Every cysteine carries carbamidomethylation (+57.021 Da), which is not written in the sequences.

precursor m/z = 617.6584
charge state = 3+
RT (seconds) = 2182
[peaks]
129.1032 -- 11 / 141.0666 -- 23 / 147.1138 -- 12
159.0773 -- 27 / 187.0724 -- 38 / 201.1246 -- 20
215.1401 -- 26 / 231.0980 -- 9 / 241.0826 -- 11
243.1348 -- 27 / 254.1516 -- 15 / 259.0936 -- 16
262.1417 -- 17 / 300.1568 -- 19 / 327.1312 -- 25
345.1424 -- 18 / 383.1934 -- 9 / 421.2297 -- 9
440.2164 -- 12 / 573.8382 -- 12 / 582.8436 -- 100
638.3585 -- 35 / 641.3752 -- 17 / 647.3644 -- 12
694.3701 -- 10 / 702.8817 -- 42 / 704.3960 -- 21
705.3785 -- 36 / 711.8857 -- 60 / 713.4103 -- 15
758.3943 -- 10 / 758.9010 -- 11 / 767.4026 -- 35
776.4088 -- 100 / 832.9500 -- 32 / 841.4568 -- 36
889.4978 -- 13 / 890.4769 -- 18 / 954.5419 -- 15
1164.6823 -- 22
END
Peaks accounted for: [(147.1138, "y1 +K"), (262.1417, "y2 +D"), (704.3960, "y6"), (841.4568, "y7 +H"), (421.2297, "y7++"), (954.5419, "y8 +L"), (1164.6823, "y10 +PL"), (582.8436, "y10++"), (647.3644, "y11++ +E"), (711.8857, "y12++ +E"), (776.4088, "y13++ +E"), (832.9500, "y14++ +L"), (187.0724, "b2 +AD"), (300.1568, "b3 +L"), (129.1032, "y1-H2O"), (573.8382, "y10-H2O++"), (638.3585, "y11-H2O++"), (702.8817, "y12-H2O++"), (767.4026, "y13-H2O++"), (159.0773, "a2"), (215.1401, "internal-LE-CO"), (231.0980, "internal-EE-CO"), (241.0826, "internal-EE-H2O"), (243.1348, "internal-LE"), (259.0936, "internal-EE")]
Possible peptides:
  ADLEEEPLLHNSKLDK (prob. 99%)
PTMs: none; Formula: C80H131N21O29; Explained intensity: 75%; Bonds covered: 10 of 15; Residues the ladder does not order: A1-D2, P7-L8, N11-L14

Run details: Species sampled: Homo sapiens. The digestion used trypsin. The fragmentation method was HCD.